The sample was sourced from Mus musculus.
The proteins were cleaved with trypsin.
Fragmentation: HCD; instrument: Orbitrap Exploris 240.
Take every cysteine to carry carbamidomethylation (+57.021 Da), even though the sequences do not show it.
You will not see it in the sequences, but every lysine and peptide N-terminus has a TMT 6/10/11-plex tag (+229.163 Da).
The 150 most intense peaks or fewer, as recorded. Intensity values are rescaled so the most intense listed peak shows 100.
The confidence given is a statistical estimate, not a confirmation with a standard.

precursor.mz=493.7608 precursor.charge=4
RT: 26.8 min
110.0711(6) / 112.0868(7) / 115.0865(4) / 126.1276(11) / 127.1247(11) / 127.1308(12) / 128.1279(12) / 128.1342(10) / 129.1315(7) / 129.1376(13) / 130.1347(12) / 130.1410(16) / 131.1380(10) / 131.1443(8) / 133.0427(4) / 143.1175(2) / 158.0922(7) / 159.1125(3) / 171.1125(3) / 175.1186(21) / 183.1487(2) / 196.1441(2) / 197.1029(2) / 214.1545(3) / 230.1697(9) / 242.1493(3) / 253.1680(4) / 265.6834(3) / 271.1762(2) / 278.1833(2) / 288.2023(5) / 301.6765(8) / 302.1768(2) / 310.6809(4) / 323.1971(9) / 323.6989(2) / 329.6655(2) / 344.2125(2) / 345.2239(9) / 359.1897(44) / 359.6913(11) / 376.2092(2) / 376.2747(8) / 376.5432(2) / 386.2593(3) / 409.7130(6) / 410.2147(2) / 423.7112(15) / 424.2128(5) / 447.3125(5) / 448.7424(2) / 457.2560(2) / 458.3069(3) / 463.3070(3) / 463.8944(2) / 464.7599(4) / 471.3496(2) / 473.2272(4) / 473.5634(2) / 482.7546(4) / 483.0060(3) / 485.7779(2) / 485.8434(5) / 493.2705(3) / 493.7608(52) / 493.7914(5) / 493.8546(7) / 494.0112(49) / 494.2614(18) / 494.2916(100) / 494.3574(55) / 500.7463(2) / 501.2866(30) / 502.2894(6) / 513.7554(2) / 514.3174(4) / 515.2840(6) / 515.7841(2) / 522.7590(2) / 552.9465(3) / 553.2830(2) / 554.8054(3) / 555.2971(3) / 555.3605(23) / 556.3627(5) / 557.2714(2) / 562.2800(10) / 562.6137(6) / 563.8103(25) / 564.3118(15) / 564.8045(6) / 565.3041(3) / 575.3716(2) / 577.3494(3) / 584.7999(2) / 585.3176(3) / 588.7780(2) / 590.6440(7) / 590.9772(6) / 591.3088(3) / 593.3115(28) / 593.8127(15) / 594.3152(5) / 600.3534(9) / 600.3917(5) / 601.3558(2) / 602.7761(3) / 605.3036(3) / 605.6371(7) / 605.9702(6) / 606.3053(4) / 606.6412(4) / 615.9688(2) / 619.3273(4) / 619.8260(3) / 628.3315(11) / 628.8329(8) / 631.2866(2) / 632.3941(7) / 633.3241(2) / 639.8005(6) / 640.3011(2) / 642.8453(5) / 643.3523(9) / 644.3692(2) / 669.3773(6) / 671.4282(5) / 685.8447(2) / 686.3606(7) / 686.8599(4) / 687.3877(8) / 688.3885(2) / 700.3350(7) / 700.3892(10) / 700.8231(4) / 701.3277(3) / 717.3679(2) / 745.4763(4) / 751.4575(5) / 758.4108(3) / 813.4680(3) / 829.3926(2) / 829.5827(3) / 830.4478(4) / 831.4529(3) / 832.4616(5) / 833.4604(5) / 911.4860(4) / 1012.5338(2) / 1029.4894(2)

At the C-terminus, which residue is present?
Residue: arginine (R).

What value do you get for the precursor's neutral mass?
The calculation (m/z − 1.00728) × 4 returns 1971.014 Da.

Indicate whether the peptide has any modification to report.
None to report.

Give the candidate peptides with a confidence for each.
{"TRDDEPTCGRPLGIR": 0.99}

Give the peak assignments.
y1 = 175.1186, y2 = 288.2023, y3 = 345.2239, y4 = 458.3069, y5 = 555.3605, y5++ = 278.1833, y8++ = 464.7599, y9++ = 515.2840, y10++ = 563.8103, y10+++ = 376.2092, y11++ = 628.3315, y12++ = 685.8447, b3++ = 301.6765, b4 = 717.3679, b4++ = 359.1897, b5++ = 423.7112, b7++ = 522.7590, b8++ = 602.7761, b9++ = 631.2866, b10+++ = 473.2272, b13+++ = 562.2800, y1-NH3 = 158.0922, y2-NH3 = 271.1762, y7-NH3 = 751.4575, y8-NH3 = 911.4860, y9-NH3 = 1012.5338, y10-H2O++ = 554.8054, y10-NH3++ = 555.2971, y11-H2O++ = 619.3273, b3-NH3 = 585.3176, b5-NH3 = 829.3926, b7-H2O++ = 513.7554, b10-NH3++ = 700.8231, parent++++ = 493.7608, internal LG-CO = 143.1175, internal LG = 171.1125, Imm-R-NH3 = 112.0868, Imm-C(cam) = 133.0427, whole tag = 230.1697, tag reporter = 126.1276, tag reporter = 127.1247, tag reporter = 127.1308, tag reporter = 128.1279, tag reporter = 128.1342, tag reporter = 129.1315, tag reporter = 129.1376, tag reporter = 130.1347, tag reporter = 130.1410, tag reporter = 131.1380, tag reporter = 131.1443, b3++ isotope = 302.1768, b4++ isotope = 359.6913, y10+++ isotope = 376.5432, b5++ isotope = 424.2128, b10+++ isotope = 473.5634, parent++++ isotope = 494.0112, parent++++ 2nd isotope = 494.2614, y9++ isotope = 515.7841, y5 isotope = 556.3627, b13+++ isotope = 562.6137, y10++ isotope = 564.3118, y11-H2O++ isotope = 619.8260, y11++ isotope = 628.8329, b10-NH3++ isotope = 701.3277

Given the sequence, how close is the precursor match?
Calc. m/z 493.7613, error -0.9 ppm.